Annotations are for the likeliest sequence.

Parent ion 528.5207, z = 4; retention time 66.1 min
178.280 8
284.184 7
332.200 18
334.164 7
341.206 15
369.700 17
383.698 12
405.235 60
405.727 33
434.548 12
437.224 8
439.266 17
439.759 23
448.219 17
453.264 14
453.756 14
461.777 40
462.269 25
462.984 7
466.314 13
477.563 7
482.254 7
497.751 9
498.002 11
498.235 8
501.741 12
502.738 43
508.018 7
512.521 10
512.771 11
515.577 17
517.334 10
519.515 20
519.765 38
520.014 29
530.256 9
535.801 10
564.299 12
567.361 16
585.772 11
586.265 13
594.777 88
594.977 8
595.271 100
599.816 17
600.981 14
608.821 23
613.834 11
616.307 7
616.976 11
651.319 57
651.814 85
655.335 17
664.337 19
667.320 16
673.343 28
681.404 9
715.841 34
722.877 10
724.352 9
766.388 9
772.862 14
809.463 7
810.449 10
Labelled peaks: 517.334: y5, 608.821: y12^2, 673.343: y13^2 +E, 722.877: y14^2 +V, 482.254: y14^3, 600.981: y17^3 +RAE, 655.335: y18^3 +Y, 667.320: b5, 334.164: b5^2, 766.388: b6 +V, 383.698: b6^2, 448.219: b7^2 +E, 724.352: b13^2, 564.299: y11-H2O^2, 599.816: y12-H2O^2, 664.337: y13-H2O^2, 715.841: b13-NH3^2, 512.521: p-CH4SO^4, 512.771: p-CH4SO^4 13C
Candidates: {"FYRAEVEALHSSGM[Oxidation]TAVVK": "good"}
Modified residues: oxidation on M14
Cleavages seen: 7 of 18
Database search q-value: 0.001
Protein: Tudor domain-containing protein 3 (Tdrd3, Q91W18)
Protein's organism: Mus musculus
Measured neutral mass: 2110.054 Da
Order not fixed by the main ion series: R3-E5, A8-G13, T15-K19

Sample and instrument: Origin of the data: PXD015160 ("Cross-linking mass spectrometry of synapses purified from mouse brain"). Species of origin: Mus musculus. Peptides were produced with trypsin as the protease. How were the spectra acquired? On LTQ Orbitrap, using CID.